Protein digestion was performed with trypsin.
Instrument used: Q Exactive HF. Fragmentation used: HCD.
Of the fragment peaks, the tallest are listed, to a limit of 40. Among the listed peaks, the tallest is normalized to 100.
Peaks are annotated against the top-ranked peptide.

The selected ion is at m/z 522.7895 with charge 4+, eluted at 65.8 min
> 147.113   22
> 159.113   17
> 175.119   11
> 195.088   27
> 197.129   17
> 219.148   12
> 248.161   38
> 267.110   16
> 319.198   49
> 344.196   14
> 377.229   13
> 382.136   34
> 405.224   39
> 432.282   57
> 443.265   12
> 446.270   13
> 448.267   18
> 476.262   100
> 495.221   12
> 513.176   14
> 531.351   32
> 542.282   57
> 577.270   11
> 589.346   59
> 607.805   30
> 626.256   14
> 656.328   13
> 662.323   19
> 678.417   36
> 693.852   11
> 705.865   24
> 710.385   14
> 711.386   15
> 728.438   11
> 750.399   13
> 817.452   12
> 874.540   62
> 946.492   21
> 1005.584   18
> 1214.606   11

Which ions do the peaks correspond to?
147.113	y1
195.088	b2
197.129	internal-PV
248.161	y2
267.110	internal-EH
319.198	y3
344.196	internal-PVF
377.229	a4
382.136	internal-DEH
405.224	b4
432.282	y4
443.265	internal-PVFV
448.267	a5
476.262	b5
495.221	internal-IDEH
513.176	internal-DEHM
531.351	y5
542.282	b10(2+)
589.346	b6
607.805	b11(2+)
656.328	b12(2+)
678.417	y6
693.852	y12(2+)
705.865	b13(2+)
750.399	y13(2+)
817.452	b8
874.540	y8
946.492	b9
1005.584	y9
1214.606	b11

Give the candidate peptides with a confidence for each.
HGPIALIDEHMPVFVIATK (99%)